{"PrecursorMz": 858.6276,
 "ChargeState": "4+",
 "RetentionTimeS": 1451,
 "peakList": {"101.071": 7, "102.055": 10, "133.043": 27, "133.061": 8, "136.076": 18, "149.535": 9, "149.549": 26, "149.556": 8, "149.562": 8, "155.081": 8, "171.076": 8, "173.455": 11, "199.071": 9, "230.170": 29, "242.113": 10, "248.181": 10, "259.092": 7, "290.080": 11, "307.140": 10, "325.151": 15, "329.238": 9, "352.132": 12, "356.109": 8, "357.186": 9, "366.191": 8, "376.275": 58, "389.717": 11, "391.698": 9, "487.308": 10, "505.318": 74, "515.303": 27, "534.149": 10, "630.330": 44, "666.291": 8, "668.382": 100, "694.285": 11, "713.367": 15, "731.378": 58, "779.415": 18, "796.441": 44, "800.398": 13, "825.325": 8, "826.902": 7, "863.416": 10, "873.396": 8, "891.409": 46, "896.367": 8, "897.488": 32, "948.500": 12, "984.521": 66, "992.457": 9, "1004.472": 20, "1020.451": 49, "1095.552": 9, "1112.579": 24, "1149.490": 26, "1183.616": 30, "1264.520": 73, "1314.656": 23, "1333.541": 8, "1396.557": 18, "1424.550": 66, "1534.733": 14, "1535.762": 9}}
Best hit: (tmt)-GK(succ)DTC(cam)EEDC(cam)PGSTMGYMAQSTQYEK(tmt) - 90%
Chemical formula: C135[13C]8H221N33[15N]2O54S4; Calculated mass: 3430.4715 Da; Precursor error: +2.9 ppm; Bond coverage: 18 of 24; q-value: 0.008; Species: Homo sapiens; Order taken from the database: G1-K2, P10-M14, G15-Y16
Annotation: 376.275 -> y1, 505.318 -> y2, 668.382 -> y3, 796.441 -> y4, 897.488 -> y5, 984.521 -> y6, 1112.579 -> y7, 1183.616 -> y8, 1314.656 -> y9, 1534.733 -> y11, 1004.472 -> y16(2+), 515.303 -> b2, 630.330 -> b3, 731.378 -> b4, 366.191 -> b4(2+), 891.409 -> b5, 1020.451 -> b6, 1149.490 -> b7, 1264.520 -> b8, 1424.550 -> b9, 779.415 -> y4-17, 389.717 -> y4-18(2+), 1095.552 -> y7-17, 713.367 -> b4-18, 357.186 -> b4-18(2+), 873.396 -> b5-18, 487.308 -> a2, 863.416 -> a5, 992.457 -> a6, 1396.557 -> a9, 155.081 -> PG internal, 242.113 -> PGS internal, 259.092 -> EE internal, 290.080 -> C(cam)E internal, 352.132 -> MGY internal, 534.149 -> C(cam)EED internal, 101.071 -> Q immonium, 102.055 -> E immonium, 133.043 -> C(cam) immonium, 136.076 -> Y immonium, 230.170 -> whole tag

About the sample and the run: Species of origin: Homo sapiens. Sample conditions: material: sperm from semen; clinical group: normal. The digest was prepared with trypsin. Data were collected with HCD fragmentation on Orbitrap Fusion.